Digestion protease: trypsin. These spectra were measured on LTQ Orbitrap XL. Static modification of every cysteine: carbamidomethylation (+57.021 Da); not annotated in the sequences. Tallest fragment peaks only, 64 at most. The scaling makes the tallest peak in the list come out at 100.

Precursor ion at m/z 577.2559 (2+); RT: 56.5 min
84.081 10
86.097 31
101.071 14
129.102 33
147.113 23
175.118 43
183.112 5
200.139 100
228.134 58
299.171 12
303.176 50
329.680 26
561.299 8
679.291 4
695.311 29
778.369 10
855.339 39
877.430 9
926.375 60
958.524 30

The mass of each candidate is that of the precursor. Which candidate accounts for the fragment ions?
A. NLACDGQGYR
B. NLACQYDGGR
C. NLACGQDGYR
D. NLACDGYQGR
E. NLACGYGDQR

E
Matching b and y ions: 6 for A, 6 for B, 6 for C, 6 for D and 8 for E.

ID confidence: 0.99
Peak assignments: a2 = 200.139; y8 = 926.375; b2 = 228.134; y2 = 303.176; y1 = 175.118; y7 = 855.339; imm L/I = 86.097; y6 = 695.311; imm Q = 101.071; b3 = 299.171; b6 = 679.291